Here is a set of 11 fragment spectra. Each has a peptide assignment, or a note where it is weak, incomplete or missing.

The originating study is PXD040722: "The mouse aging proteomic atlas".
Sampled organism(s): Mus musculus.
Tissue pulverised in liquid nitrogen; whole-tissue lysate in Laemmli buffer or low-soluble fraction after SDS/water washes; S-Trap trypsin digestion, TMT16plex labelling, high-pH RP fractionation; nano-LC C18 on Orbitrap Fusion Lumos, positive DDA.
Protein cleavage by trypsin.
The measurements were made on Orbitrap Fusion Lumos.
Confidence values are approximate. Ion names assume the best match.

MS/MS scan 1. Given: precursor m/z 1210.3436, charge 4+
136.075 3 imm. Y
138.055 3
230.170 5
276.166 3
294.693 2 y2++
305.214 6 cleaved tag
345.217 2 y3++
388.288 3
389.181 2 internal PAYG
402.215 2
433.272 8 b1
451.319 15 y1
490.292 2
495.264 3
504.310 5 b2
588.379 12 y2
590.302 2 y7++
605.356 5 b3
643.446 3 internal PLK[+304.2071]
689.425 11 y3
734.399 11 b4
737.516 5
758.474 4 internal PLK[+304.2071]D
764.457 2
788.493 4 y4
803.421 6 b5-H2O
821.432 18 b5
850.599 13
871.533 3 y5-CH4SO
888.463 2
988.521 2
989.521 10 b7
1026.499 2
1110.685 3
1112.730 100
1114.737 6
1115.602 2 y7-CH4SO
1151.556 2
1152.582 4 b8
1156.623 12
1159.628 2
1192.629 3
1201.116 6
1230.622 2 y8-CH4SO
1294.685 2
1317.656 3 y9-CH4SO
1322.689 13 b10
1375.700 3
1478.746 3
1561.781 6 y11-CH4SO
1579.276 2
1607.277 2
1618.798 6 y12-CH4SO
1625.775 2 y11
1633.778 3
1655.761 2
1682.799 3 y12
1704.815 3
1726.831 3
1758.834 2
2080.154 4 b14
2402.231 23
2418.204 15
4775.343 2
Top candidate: [+304.2071]-QATESPAYGIPLK[+304.2071]DGSEQTDEEAEGPFSDDEM[+15.9949]VTHK[+304.2071] via the M+1 peak
Probability correct: 80%
Also possible: [+304.2071]-QATESPAYGIPLK[+304.2071]DGSEQ[+0.9840]TDEEAEGPFSDDEM[+15.9949]VTHK[+304.2071] - 5%
From protein: Receptor expression-enhancing protein 3 (Reep3, Q99KK1)

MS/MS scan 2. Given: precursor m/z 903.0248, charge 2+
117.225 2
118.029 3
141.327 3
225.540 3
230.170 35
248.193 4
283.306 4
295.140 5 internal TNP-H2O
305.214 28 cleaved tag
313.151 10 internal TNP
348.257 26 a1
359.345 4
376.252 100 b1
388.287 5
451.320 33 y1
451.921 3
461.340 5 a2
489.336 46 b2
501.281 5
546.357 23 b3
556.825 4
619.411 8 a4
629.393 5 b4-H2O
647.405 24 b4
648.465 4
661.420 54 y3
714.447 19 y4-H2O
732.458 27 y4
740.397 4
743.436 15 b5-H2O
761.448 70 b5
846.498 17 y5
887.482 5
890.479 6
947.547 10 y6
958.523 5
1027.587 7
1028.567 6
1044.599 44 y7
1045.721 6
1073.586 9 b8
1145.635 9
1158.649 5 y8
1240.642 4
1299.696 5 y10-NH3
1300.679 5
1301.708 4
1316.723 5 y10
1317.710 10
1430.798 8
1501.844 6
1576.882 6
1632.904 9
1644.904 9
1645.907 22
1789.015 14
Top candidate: [+304.2071]-ALGTNPTNAE[-18.0106]VK[+304.2071]
Probability correct: 90%
Mass error: +0.6 ppm; From protein: Myosin light chain 1/3, skeletal muscle isoform (Myl1, P05977)

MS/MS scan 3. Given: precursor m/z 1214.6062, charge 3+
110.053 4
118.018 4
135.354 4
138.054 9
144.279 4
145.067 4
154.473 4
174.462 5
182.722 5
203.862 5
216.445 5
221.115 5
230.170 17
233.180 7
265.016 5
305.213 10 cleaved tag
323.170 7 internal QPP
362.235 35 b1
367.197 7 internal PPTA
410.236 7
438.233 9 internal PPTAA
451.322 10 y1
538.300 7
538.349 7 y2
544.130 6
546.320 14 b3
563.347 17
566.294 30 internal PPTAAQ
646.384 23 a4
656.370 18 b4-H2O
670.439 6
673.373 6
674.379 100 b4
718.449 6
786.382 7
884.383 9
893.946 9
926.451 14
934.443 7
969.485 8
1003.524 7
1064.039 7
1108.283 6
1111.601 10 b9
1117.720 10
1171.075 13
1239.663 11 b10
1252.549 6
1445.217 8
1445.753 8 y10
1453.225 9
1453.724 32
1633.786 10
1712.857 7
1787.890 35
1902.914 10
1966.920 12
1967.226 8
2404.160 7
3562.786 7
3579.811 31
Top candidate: [+304.2071]-GPSQPPTAAQPSGPVN[+0.9840]M[+15.9949]EETRPEGGYFSK[+304.2071]
Probability correct: 70%
Also possible: [+304.2071]-GPSQPPTAAQPSGPVNM[+15.9949]EETRPEGGYFSK[+304.2071] via the M+1 peak - 10%

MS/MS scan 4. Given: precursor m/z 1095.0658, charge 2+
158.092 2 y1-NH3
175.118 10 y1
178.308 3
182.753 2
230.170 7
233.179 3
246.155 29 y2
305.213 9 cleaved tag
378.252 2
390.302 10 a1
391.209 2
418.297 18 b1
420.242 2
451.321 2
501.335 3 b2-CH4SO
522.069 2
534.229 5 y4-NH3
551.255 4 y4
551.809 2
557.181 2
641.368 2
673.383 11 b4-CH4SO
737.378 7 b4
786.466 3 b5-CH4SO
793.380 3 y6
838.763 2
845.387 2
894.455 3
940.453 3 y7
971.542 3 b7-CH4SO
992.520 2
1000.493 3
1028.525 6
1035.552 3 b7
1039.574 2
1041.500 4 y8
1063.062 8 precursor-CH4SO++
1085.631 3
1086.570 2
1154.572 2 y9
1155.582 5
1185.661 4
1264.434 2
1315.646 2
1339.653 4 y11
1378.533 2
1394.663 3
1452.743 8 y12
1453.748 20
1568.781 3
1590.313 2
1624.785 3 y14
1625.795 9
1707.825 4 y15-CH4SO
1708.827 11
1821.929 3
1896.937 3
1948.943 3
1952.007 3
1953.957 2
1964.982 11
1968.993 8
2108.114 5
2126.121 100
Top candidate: [+304.2071]-LM[+15.9949]GDLGQLTFLEW[+3.9949]DAR
Probability correct: 90%
Mass error: +0.5 ppm; From protein: NADH dehydrogenase [ubiquinone] 1 alpha subcomplex subunit 9, mitochondrial (Ndufa9, Q9DC69)

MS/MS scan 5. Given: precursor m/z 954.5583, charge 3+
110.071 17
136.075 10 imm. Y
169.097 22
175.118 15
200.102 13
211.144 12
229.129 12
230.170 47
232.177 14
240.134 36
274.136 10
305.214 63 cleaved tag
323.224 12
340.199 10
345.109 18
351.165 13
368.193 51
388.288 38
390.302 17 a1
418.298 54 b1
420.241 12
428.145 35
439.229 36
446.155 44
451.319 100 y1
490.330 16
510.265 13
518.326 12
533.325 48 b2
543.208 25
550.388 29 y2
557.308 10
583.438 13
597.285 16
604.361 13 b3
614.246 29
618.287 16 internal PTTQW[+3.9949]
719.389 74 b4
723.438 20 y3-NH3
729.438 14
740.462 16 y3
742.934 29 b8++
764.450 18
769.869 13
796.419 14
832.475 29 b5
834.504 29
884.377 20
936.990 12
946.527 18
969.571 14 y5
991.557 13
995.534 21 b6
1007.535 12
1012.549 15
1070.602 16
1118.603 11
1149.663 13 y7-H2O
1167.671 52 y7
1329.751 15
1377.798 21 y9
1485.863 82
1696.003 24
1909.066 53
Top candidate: [+304.2071]-IDADIYGK[+304.2071]PIPTTQW[+3.9949]VK[+304.2071]
Probability correct: 90%
Mass error: +0.4 ppm; From protein: Titin (Ttn, A2ASS6)

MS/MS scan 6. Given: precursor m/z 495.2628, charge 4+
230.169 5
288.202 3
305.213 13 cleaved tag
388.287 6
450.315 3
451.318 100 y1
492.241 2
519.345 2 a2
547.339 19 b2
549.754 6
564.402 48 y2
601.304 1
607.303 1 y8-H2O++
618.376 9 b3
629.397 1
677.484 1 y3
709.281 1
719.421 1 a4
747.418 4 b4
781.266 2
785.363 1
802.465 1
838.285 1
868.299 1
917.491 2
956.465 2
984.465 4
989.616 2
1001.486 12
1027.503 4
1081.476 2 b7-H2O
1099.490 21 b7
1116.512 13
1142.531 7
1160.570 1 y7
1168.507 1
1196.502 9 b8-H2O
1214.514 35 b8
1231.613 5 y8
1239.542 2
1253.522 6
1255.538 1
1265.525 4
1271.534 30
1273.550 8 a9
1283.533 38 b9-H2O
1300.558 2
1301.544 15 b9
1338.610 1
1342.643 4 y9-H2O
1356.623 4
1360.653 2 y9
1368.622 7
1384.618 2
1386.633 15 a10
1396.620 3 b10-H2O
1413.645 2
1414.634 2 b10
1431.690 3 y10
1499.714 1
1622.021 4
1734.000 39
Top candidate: [+304.2071]-ELAEAQDDSILK[+304.2071] with a calcium ion in place of two protons (+37.947 Da) (unlocalised)
Probability correct: 90%
From protein: ATP synthase F(0) complex subunit e, mitochondrial (Atp5me, Q06185)

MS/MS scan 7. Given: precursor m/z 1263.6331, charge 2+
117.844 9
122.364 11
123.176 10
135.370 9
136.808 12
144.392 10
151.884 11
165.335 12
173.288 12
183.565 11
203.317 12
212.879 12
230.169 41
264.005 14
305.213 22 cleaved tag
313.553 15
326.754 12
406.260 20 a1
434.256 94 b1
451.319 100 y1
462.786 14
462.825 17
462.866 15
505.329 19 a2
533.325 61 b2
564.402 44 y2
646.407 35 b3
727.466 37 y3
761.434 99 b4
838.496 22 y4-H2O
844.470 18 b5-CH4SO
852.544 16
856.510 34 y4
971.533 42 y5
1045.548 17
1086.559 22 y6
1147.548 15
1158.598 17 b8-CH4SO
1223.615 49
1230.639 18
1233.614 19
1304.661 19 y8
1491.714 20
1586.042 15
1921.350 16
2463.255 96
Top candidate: [+304.2071]-EVLDM[+15.9949]AENAFDDEYLK[+304.2071]
Probability correct: 99%
Mass error: +0.9 ppm; From protein: Ecto-ADP-ribosyltransferase 3 (Art3, Q8R2G4)

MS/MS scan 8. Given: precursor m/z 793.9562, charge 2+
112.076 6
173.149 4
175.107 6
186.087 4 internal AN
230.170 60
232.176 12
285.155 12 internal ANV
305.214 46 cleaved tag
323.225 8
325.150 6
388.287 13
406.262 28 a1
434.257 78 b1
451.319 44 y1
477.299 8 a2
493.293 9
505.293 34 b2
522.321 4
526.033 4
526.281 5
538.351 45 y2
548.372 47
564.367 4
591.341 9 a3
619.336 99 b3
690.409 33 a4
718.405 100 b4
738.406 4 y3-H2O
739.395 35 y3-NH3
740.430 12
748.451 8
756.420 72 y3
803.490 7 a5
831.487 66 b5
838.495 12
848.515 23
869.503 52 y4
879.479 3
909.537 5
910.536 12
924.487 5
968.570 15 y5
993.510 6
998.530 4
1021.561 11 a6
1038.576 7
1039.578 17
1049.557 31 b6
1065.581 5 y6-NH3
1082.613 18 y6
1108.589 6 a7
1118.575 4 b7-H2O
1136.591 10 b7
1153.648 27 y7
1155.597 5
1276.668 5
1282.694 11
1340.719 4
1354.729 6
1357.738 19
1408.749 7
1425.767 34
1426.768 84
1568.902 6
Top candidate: [+304.2071]-EANVIW[+31.9898]SK[+304.2071]
Probability correct: 90%
Mass error: +1.1 ppm; From protein: Titin (Ttn, A2ASS6)

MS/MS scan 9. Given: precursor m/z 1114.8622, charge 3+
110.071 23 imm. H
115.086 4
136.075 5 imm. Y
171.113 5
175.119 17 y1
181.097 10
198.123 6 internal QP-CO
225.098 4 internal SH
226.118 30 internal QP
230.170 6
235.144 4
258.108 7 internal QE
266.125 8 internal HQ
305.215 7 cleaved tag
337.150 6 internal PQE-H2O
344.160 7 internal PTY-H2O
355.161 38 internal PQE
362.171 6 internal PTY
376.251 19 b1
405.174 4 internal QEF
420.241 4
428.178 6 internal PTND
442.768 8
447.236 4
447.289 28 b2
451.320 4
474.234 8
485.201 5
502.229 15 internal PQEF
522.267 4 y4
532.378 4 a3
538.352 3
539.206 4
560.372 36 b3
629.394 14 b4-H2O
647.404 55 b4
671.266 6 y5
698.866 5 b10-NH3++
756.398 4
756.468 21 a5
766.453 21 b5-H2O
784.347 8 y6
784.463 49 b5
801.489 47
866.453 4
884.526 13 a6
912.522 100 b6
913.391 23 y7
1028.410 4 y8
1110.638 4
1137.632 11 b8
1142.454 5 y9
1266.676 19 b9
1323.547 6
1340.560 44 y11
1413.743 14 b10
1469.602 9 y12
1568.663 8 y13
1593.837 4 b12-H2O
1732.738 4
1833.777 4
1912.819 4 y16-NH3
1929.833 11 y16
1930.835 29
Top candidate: [+304.2071]-AALSHQPQEFPTYVEPTNDEIC[+45.9877]EAFR
Probability correct: 90%
From protein: Vitamin D-binding protein (Gc, P21614)

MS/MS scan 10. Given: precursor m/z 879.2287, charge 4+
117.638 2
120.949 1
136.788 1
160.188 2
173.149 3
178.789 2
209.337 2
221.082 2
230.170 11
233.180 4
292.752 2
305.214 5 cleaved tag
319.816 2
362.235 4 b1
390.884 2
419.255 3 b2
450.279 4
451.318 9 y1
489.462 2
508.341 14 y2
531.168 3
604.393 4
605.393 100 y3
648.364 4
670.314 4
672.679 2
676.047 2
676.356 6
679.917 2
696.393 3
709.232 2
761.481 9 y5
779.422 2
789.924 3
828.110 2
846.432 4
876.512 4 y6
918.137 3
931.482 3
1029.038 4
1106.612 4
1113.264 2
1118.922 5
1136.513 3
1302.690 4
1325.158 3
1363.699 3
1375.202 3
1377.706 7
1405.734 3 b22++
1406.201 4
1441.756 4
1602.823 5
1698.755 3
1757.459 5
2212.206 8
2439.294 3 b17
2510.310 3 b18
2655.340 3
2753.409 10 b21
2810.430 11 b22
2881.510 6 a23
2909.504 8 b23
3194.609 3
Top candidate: [+304.2071]-GGPGS[+79.9663]PGPK[+304.2071]GEK[+304.2071]GEPGGAGADGVPGK[+304.2071]
Probability correct: 75%

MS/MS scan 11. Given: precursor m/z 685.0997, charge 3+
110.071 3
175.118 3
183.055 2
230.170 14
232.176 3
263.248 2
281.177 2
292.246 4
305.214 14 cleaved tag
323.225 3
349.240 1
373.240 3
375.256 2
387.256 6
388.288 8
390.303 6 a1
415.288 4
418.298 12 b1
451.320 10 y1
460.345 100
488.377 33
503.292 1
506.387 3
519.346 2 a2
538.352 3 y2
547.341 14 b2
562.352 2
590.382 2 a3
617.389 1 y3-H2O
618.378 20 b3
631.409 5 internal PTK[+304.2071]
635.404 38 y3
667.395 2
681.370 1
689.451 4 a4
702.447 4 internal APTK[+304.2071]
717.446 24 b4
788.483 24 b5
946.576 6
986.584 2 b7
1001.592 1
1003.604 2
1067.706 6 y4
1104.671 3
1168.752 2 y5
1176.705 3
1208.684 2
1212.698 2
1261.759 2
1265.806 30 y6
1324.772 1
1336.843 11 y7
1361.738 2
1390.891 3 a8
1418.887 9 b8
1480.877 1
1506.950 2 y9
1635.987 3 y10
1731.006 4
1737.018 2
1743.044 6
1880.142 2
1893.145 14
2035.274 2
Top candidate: [+304.2071]-LEAVAPTK[+304.2071]PSK[+304.2071]
Probability correct: 99%
Mass error: +0.4 ppm; From protein: Filamin-A (Flna, Q8BTM8)